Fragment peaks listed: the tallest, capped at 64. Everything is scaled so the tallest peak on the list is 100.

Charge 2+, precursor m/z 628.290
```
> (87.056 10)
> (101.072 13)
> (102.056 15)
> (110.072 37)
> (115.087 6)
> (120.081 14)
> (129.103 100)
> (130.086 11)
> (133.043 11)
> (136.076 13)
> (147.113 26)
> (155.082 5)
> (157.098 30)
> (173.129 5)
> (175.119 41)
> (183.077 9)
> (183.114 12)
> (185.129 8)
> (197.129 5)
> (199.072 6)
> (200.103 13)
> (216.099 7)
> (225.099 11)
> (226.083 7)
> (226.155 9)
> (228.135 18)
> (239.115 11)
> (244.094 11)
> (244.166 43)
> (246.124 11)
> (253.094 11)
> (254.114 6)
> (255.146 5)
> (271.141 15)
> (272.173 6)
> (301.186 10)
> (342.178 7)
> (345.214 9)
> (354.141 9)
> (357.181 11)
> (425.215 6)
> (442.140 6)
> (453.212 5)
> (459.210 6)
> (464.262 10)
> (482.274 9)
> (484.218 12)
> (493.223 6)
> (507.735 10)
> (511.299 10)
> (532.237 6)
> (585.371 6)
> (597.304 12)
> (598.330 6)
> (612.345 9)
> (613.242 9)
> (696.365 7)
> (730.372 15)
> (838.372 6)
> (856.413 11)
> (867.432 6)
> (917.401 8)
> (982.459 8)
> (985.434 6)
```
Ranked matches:
- [+43.0058]-LNEC[+57.0215]VDHTPK: very high, 99%
Mods: carbamylation on the N-terminus and carbamidomethylation on C4
Molecular formula: C51H82N16O19S
Monoisotopic mass: 1254.5663 Da
Share of listed intensity explained: 57%
Taxon: Homo sapiens
Observed mass: 1254.565 Da
Fragment ions: 147.11 -> y1+ | 244.17 -> y2+ | 345.21 -> y3+ | 482.27 -> y4+ | 597.30 -> y5+ | 696.37 -> y6+ | 985.43 -> y8+ | 493.22 -> y8++ | 157.10 -> b1+ | 271.14 -> b2+ | 130.09 -> y1-NH3+ | 226.16 -> y2-H2O+ | 464.26 -> y4-H2O+ | 484.22 -> y8-H2O++ | 254.11 -> b2-NH3+ | 129.10 -> a1+ | 216.10 -> internal NE-CO | 225.10 -> internal DH-CO | 226.08 -> internal NE-H2O | 239.12 -> internal HT | 244.09 -> internal NE | 253.09 -> internal DH | 354.14 -> internal DHT | 453.21 -> internal VDHT | 87.06 -> imm N | 102.06 -> imm E | 110.07 -> imm H | 133.04 -> imm C(cam)

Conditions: Material from Homo sapiens was analysed. Experimental condition: material: lung tissue; clinical group: adjacent non-tumor lung; method: label-free LC-MS/MS, Q Exactive, basic reversed-phase fractionation; fraction: bRPLC fraction 11. Protease used: trypsin. The fragments were produced by HCD.